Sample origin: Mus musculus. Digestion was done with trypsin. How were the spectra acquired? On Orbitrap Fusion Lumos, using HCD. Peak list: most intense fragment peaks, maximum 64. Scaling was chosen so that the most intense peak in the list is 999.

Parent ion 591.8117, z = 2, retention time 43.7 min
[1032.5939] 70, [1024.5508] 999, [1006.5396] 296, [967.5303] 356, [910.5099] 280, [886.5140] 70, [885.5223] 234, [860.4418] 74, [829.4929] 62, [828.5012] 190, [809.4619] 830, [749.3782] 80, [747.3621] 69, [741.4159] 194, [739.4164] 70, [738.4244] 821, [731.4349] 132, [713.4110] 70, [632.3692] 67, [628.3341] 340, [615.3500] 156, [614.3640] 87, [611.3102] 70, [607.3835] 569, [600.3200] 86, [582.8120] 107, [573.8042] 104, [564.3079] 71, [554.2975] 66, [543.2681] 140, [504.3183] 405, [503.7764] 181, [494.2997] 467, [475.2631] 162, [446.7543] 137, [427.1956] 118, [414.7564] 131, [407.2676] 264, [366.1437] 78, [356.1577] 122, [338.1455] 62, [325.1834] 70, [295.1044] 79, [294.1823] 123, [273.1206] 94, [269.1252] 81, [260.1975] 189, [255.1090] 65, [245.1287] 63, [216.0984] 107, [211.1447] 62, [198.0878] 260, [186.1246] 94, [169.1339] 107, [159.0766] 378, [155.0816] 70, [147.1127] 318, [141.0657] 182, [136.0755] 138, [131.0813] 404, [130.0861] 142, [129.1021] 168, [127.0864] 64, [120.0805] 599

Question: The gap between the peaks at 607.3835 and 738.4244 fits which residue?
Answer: gap=131.0409; residue=methionine (M); residue mass=131.0405

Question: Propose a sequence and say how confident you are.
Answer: GTGGTAMLSFLK (99%)

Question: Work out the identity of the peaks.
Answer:
immonium F 120.0805
y1-H2O+ 129.1021
y1-NH3+ 130.0861
a2+ 131.0813
b2-H2O+ 141.0657
y1+ 147.1127
b2+ 159.0766
b3-H2O+ 198.0878
b3+ 216.0984
b4-H2O+ 255.1090
y2+ 260.1975
b4+ 273.1206
b5-H2O+ 356.1577
y3+ 407.2676
b6-H2O+ 427.1956
y8-H2O++ 446.7543
y9-H2O++ 475.2631
y4+ 494.2997
y10-H2O++ 503.7764
y11-H2O++ 554.2975
prec-H2O++ 582.8120
y5+ 607.3835
y6+ 738.4244
y7+ 809.4619
y8+ 910.5099
y9+ 967.5303
y10-H2O+ 1006.5396
y10+ 1024.5508

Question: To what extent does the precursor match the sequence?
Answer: m/z (calc) = 591.8130; error = -2.2 ppm.

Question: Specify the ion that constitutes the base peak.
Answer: m/z 1024.5508 is labelled y10+, which refers to the last 10 residues (GGTAMLSFLK), charge 1+.

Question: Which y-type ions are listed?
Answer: y1, y2, y3, y4, y5, y6, y7, y8, y9 and y10.

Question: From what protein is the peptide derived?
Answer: Indoleamine 2,3-dioxygenase 2 (Ido2, Q8R0V5), residues 379 to 390.